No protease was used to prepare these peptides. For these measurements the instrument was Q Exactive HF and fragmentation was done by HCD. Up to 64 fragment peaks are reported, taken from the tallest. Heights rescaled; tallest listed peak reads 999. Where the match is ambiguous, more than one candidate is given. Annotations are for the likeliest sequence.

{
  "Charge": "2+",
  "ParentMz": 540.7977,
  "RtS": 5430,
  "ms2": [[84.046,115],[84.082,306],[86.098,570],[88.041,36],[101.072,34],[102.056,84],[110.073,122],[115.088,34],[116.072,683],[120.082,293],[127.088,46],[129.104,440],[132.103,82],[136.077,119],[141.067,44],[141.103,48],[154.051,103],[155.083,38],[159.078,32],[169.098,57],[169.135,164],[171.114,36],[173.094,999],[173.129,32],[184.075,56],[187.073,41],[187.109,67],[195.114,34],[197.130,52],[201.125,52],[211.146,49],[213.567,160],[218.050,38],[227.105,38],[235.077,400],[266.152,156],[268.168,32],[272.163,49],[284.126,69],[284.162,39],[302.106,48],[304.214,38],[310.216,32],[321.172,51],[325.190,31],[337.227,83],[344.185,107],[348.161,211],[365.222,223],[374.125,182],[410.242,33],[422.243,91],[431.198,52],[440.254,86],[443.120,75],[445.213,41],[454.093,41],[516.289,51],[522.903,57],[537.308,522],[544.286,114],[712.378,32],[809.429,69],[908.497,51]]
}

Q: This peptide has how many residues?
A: Residues: 11.

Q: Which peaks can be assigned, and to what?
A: 116.072 [y1], 173.094 [y2], 272.163 [y3], 440.254 [y5], 537.308 [y6], 235.077 [b2], 348.161 [b3], 445.213 [b4], 544.286 [b5], 809.429 [b8], 908.497 [b9], 155.083 [y2-H2O], 325.190 [y4-H2O], 284.162 [b3-CH4SO], 516.289 [a5], 141.103 [int PA-CO], 169.098 [int PA], 169.135 [int PV-CO], 171.114 [int AV], 195.114 [int PP], 197.130 [int PV], 211.146 [int LP], 266.152 [int PPA], 268.168 [int PAV], 310.216 [int LPV], 365.222 [int VPPA], 422.243 [int PPAVG], 86.098 [imm(L/I)]

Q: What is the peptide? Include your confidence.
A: SM[+15.9949]LPVPPAVGP - 99%

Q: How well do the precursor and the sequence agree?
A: Calculation gives m/z 540.7915, hence an error of +11.4 ppm.

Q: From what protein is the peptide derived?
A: E3 ubiquitin-protein ligase RNF38 (RNF38, Q9H0F5), residues 394 to 404.